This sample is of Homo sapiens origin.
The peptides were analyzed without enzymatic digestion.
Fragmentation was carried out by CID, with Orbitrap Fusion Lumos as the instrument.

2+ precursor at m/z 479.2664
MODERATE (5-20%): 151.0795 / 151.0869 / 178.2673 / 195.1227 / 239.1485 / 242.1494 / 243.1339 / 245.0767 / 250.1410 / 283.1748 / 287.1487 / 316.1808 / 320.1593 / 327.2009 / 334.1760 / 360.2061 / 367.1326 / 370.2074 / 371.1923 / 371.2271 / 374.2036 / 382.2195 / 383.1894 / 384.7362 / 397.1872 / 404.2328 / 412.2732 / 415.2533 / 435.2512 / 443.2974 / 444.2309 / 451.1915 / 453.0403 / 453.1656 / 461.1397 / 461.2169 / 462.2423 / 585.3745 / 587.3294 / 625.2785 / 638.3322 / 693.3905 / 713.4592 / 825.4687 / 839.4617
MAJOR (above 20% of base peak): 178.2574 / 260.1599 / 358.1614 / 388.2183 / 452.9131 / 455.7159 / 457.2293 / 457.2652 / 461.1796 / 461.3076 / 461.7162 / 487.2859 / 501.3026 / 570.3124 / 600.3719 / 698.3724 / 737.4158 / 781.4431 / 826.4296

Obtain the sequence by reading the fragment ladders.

Precursor neutral mass is 956.518 Da (m/z 479.2664, charge state 2+).

Beginning at water plus a proton (19.018), read the y ions from the C-terminus:
y2 260.1599: +241.1421 = perhaps L/I + Q (order unknown)
y3 388.2183: +128.0584 = Q
y4 501.3026: +113.0843 = L/I
y5 600.3719: +99.0693 = V
y6 713.4592: +113.0873 = L/I
Taking the last y ion from MH+ leaves 244.07 = perhaps D + E (order unknown)

The b ions, taken from the N-terminus, build up from a proton (1.007):
b2 245.0767: +244.0694 = perhaps D + E, or M(+15.99) + P (order unknown)
b3 358.1614: +113.0847 = L/I
b4 457.2293: +99.0679 = V
b5 570.3124: +113.0831 = L/I
b6 698.3724: +128.0600 = Q
b7 826.4296: +128.0572 = Q
Mass difference, last b ion to MH+ minus H2O: 113.09 = L/I

Combined: <gap 244.0694>LVLQQL. These steps give only the mass of each gap. Each L may be isoleucine.

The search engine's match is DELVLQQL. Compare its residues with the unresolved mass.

DE weighs 244.070, for the gap of 244.0694.
Calculated mass 956.518 Da; observed 956.518 Da.

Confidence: near certain
Peak identities: y2-H2O 242.1494, y2-NH3 243.1339, b2 245.0767, y2 260.1599, b3 358.1614, y3-H2O 370.2074, y3-NH3 371.1923, y3 388.2183, b4 457.2293, y4 501.3026, b5 570.3124, y5 600.3719, b6 698.3724, y6 713.4592, y7-NH3 825.4687, b7 826.4296